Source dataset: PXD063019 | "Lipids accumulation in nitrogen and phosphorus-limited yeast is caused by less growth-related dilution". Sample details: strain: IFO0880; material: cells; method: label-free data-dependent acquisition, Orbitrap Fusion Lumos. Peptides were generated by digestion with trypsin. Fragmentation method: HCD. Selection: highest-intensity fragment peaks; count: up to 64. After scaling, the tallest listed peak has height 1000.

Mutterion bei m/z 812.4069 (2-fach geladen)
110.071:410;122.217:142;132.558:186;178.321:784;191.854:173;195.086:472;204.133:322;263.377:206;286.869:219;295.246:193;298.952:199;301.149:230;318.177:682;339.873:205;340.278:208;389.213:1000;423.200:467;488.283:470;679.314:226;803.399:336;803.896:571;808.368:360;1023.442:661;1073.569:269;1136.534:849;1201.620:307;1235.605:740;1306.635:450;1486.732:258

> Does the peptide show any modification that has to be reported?
No.

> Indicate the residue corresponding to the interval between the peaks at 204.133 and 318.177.
A residue mass of 114.043, that of asparagine (N), matches the observed gap of 114.044.

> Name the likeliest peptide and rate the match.
HGIDQQESQLVANGK [very strong, 99%]

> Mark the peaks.
  110.071 immonium H
  195.086 b2
  204.133 y2
  301.149 y3-NH3
  318.177 y3
  389.213 y4
  423.200 b4
  488.283 y5
  679.314 b6
  803.399 precursor-H2O++
  803.896 precursor-NH3++
  808.368 b7
  1023.442 b9
  1073.569 y10
  1136.534 b10
  1201.620 y11
  1235.605 b11
  1306.635 b12
  1486.732 y14

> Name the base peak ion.
The peak at m/z 389.213 is y4: the last 4 residues (ANGK), charge 1+.

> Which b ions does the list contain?
b2, b4, b6, b7, b9, b10, b11 and b12.

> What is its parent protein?
FGENESH: predicted gene_1.392 protein (FGENESH: predicted gene_1.392, A0A0K3CBL4, Rhodotorula toruloides), residues 296 to 310; it is shared, with other genes numbering 1.